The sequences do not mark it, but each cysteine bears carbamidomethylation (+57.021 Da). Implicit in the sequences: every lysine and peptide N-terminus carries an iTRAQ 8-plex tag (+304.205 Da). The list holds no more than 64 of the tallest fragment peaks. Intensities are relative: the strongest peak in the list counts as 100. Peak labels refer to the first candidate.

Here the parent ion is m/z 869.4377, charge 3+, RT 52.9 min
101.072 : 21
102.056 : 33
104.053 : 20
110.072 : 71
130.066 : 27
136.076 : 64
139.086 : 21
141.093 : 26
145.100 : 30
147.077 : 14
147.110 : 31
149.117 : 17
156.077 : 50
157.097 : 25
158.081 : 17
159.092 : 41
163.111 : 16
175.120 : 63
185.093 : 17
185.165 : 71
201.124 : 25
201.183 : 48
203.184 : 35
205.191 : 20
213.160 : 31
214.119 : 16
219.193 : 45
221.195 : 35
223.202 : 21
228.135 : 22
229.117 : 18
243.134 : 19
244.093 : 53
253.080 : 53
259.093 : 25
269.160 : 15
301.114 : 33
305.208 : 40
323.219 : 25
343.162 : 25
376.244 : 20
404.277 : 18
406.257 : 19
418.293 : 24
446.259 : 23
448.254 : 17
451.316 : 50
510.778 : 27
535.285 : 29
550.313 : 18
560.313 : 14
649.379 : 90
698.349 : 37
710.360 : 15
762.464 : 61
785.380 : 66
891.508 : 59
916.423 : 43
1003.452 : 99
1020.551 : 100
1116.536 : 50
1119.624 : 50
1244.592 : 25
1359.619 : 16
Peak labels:
101.072 → imm(Q)
102.056 → imm(E)
104.053 → imm(M)
136.076 → imm(Y)
157.097 → int(GV)
175.120 → y_1
185.165 → int(VL-CO)
201.124 → int(LS)
213.160 → int(VL)
228.135 → int(VQ)
229.117 → int(EV)
243.134 → int(LE)
244.093 → int(QD)
259.093 → int(EE)
301.114 → int(QDG)
343.162 → int(VQD)
406.257 → b_1
448.254 → y_4
535.285 → y_5
550.313 → b_3
649.379 → b_4
698.349 → y_6
762.464 → b_5
785.380 → y_7
891.508 → b_6
916.423 → y_8
1003.452 → y_9
1020.551 → b_7
1116.536 → y_10
1119.624 → b_8
1244.592 → y_12
1359.619 → y_13
Top hit: TSGVLEEVQDGALSMSYSTATR - very high
Mods: only the fixed ones; Molecular formula: C102[13C]7H180N29[15N]O41S; Error: +2.5 ppm; Share of listed intensity explained: 59%; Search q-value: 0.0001; Termini: one end was not made by the enzyme; Order not fixed by the main ion series: S2-G3, G11-A12, T19-T21

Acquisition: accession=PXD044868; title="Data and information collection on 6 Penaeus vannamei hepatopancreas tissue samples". In terms of species, the sample is from Penaeus vannamei. Sample conditions: material: hepatopancreas; treatment: white spot syndrome virus infection; time: 12 h post infection. Enzymatic digestion was performed using trypsin. MS used: Q Exactive HF.